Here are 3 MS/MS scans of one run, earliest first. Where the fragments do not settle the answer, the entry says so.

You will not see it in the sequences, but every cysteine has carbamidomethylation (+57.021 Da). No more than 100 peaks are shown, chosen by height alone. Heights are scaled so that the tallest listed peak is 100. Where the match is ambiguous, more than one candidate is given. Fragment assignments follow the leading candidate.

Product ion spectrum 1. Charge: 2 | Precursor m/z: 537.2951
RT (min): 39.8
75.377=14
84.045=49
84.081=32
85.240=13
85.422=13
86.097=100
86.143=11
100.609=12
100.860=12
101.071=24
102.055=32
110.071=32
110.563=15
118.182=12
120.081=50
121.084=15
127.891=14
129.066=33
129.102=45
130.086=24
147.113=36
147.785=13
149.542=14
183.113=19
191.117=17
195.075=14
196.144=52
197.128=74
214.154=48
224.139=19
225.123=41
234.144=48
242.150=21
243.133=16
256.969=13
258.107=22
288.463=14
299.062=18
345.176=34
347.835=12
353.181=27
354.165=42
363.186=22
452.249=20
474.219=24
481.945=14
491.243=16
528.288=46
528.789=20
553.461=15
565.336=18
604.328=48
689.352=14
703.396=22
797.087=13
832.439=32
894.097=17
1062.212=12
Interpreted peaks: Imm-L/I = 86.097; Imm-E-18 = 84.045; y2 = 234.144; a2 = 214.154; y5 = 604.328; parent-18^2+ = 528.288; y1-18 = 129.102; b3-17 = 354.165; b2-17 = 225.123; y1 = 147.113; y3-18 = 345.176; Imm-K-17 = 84.081; Imm-E = 102.055; y7 = 832.439; b3-18 = 353.181; y1-17 = 130.086; a1 = 101.071; y4-17 = 474.219; y3 = 363.186; y6 = 703.396; internal QE = 258.107; b2 = 242.150; parent-18^2+ isotope = 528.789; b4-18 = 452.249; b2-18 = 224.139; b5-18 = 565.336; y4 = 491.243; internal IE = 243.133
Peptide matches:
* QIEVLQESK (firm)
Chemical formula: C46H80N12O17; Theoretical neutral mass: 1072.5764 Da; Precursor mass error: -0.7 ppm; Matched intensity: 61%; Bond coverage: 7 of 8; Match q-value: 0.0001; Taxon: Sparus aurata

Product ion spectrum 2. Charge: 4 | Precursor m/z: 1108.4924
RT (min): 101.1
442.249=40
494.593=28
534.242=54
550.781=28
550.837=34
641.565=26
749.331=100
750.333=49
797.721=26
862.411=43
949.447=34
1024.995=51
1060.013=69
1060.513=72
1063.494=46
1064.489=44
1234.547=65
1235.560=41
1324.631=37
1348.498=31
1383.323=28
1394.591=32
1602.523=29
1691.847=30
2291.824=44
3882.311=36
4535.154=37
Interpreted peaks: y6 = 749.331; b19^2+ isotope = 1060.513; b19^2+ = 1060.013; y11 = 1234.547; y4 = 534.242; y6 isotope = 750.333; y9 = 1063.494; y9 isotope = 1064.489; y7 = 862.411; y11 isotope = 1235.560; y8 = 949.447; y12 = 1394.591; b15 = 1691.847
Peptide matches:
* ADFPDLSLGHQPQREDQIAPSLDDNGGYCGNNSLSQEEEK (tentative)

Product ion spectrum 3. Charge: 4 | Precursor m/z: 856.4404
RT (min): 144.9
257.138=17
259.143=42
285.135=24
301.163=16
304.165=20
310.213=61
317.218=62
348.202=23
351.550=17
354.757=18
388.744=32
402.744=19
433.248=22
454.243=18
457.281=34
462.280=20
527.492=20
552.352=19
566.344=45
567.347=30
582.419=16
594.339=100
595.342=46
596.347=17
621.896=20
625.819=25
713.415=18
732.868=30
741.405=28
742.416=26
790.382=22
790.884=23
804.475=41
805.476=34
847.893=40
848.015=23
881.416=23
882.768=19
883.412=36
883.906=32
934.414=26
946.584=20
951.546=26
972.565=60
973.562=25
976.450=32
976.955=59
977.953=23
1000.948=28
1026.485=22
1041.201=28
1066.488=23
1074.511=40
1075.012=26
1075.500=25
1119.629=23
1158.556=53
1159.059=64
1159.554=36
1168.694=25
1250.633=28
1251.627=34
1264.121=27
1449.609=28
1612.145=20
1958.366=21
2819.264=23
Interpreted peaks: internal PVLFH = 594.339; y21^2+ isotope = 1159.059; y3 = 317.218; internal PVL = 310.213; y17^2+ isotope = 976.955; y21^2+ = 1158.556; internal PVLFH isotope = 595.342; y15^2+ = 847.893; y19^2+ = 1074.511; y21^2+ 2nd isotope = 1159.554; y16^2+ = 883.412; y11 isotope = 1251.627; internal FPVL = 457.281; y17^2+ = 976.450; y16^2+ isotope = 883.906; y13^2+ = 732.868; y11 = 1250.633; y19^2+ isotope = 1075.012; y11^2+ = 625.819; internal HPL = 348.202; y8 = 881.416; y14^2+ isotope = 790.884; y14^2+ = 790.382; b3 = 304.165; internal APVW = 454.243; internal PVLFH 2nd isotope = 596.347
Peptide matches:
* GVFPVLFHPLPAPVWADDVDNRVNFGMDIGK (good)
Chemical formula: C160H236N40O42S; Theoretical neutral mass: 3421.7282 Da; Precursor mass error: +1.3 ppm; Matched intensity: 49%; Bond coverage: 11 of 30; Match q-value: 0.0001; Taxon: Sparus aurata

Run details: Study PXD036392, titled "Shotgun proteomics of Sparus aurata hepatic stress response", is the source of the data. The origin of the sample is Sparus aurata. Experimental condition: material: liver; trial: overcrowding; time: 54 days. Enzyme used for proteolysis: trypsin. Instrument | Q Exactive.